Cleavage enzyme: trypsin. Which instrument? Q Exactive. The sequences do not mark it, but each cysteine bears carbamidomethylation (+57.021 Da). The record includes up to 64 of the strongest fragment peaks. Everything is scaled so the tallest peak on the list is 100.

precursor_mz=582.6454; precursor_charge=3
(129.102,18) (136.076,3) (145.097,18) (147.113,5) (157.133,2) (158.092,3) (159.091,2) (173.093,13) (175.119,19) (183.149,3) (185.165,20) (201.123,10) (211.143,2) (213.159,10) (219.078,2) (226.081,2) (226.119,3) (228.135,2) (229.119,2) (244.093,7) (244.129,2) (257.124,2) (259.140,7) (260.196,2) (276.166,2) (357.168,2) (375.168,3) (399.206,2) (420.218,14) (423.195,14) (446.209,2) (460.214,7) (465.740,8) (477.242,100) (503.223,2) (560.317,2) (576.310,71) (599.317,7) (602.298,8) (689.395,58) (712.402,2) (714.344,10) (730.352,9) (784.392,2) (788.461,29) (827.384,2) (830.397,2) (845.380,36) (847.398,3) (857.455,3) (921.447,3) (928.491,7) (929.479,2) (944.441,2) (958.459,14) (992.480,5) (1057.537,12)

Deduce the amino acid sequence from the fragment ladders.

In neutral form, the 3+ precursor at m/z 582.6454 has a mass of 1744.914 Da.

y ladder as read from the C-terminus, with water plus a proton (19.018) as the base:
y1 175.119: +156.101 = R
y2 276.166: +101.047 = T
y4 420.218: +144.052 = tentatively G + S, order unknown
y5 477.242: +57.024 = G
y6 576.310: +99.068 = V
y7 689.395: +113.085 = L/I
y8 788.461: +99.066 = V
From the last y ion up to MH+: 957.46 = an unresolved gap

From a start of one proton (1.007), the b ions read from the N-terminal end:
b? 375.168: +374.161 = an unresolved gap
b? 446.209: +71.041 = A
b? 503.223: +57.014 = G
b? 602.298: +99.075 = V
b? 730.352: +128.054 = Q
b? 845.380: +115.028 = D
b? 958.459: +113.079 = L/I
b? 1057.537: +99.078 = V

Reading, N- to C-terminus: {374.161}AGVQDLVLVG{144.052}TR (unresolved stretches are given as masses). Each L may be isoleucine.

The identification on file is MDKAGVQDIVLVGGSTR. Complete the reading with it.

MDK weighs 374.162, for the gap of 374.161.
GS weighs 144.053, for the gap of 144.052.
Peptide mass: 1744.914 Da (calculated).

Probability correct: 99%
Annotated peaks: [(158.092, "y1-NH3"), (175.119, "y1"), (185.165, "internal IV-CO"), (201.123, "internal DI-CO"), (213.159, "internal IV"), (219.078, "a2"), (228.135, "internal VQ"), (229.119, "internal DI"), (244.093, "internal QD"), (244.129, "internal DK"), (259.140, "y2-NH3"), (276.166, "y2"), (357.168, "b7-NH3++"), (375.168, "b3"), (420.218, "y4"), (423.195, "b8++"), (446.209, "b4"), (460.214, "y5-NH3"), (477.242, "y5"), (503.223, "b5"), (576.310, "y6"), (602.298, "b6"), (689.395, "y7"), (730.352, "b7"), (788.461, "y8"), (827.384, "b8-H2O"), (845.380, "b8"), (958.459, "b9"), (1057.537, "b10")]